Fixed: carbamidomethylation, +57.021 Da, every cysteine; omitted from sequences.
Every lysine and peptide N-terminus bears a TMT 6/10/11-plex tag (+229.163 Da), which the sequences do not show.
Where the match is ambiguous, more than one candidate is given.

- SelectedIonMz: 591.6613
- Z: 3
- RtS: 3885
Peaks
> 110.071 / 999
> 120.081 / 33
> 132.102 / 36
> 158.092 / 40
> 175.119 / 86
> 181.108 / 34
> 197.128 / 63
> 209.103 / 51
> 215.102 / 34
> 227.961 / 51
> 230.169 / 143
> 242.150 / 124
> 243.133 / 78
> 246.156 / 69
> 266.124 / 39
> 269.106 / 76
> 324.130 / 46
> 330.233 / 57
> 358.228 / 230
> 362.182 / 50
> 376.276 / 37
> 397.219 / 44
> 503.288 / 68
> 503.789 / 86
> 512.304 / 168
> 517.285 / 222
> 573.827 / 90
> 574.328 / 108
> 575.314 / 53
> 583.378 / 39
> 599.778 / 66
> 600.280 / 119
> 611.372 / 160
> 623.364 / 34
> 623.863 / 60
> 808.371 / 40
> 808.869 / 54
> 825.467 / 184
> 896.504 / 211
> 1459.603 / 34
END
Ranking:
  QPGVVDAHLVMHQL | near certain
Modifications: only the fixed ones
Theoretical neutral mass: 1771.9606 Da
Precursor error: +0.8 ppm
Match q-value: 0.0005
Termini: one end was not made by the enzyme
Fragment annotation: 132.102 y1 | 397.219 y3 | 358.228 b1 | 512.304 b3 | 611.372 b4 | 825.467 b6 | 896.504 b7 | 517.285 b8++ | 573.827 b9++ | 623.364 b10++ | 242.150 y2-H2O | 243.133 y2-NH3 | 330.233 a1 | 583.378 a4 | 181.108 int(AH-CO) | 209.103 int(AH) | 215.102 int(VD) | 266.124 int(HQ) | 269.106 int(MH) | 324.130 int(DAH) | 110.071 immonium H | 230.169 cleaved tag | 574.328 b9++ M+1

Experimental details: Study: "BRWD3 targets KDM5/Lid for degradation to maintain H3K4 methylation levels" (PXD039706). Organism of origin: Drosophila melanogaster. Sample conditions: material: embryos; time: 18-24 h after egg laying; extract: anti-HA immunoprecipitation; mixed conditions: BRWD3-HA IP and Oregon-R control IP, 3 replicates each. Proteolytic enzyme: trypsin. MS instrument: Orbitrap Fusion | fragmentation: HCD.